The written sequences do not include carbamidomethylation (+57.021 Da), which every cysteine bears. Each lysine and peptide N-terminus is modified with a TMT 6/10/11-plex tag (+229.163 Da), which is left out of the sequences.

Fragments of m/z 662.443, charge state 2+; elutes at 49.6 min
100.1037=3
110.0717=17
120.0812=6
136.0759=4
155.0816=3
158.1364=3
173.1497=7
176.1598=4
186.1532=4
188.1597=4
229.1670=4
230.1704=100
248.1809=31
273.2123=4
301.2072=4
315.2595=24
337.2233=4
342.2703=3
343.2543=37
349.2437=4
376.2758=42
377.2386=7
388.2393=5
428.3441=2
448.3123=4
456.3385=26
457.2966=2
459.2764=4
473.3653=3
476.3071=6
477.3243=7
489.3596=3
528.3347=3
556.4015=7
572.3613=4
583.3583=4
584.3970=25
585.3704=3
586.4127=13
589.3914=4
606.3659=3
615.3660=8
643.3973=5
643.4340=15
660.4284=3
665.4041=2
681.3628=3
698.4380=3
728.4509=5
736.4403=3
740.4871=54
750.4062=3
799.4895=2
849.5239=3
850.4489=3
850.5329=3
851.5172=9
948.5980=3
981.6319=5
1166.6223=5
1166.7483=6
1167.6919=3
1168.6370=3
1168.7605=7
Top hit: IIQPGPIK
Est. probability: 0.99
Formula: C57[13C]8H112N12[15N]2O14; Calculated monoisotopic mass: 1322.8692 Da; Matched intensity: 60%; Cleavages seen: 7 of 7; Order taken from the database: none
Annotation: 376.2758: y1+ | 489.3596: y2+ | 586.4127: y3+ | 643.4340: y4+ | 740.4871: y5+ | 981.6319: y7+ | 343.2543: b1+ | 456.3385: b2+ | 584.3970: b3+ | 851.5172: y6-NH3+ | 315.2595: a1+ | 428.3441: a2+ | 556.4015: a3+ | 155.0816: internal PG | 230.1704: cleaved tag

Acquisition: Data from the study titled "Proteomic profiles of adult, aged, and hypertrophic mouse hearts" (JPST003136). Sample: Mus musculus. Sample details: strain: C57BL/6J; material: heart left ventricle. Proteins were digested with trypsin. Spectra were acquired by HCD fragmentation; the instrument was Q Exactive.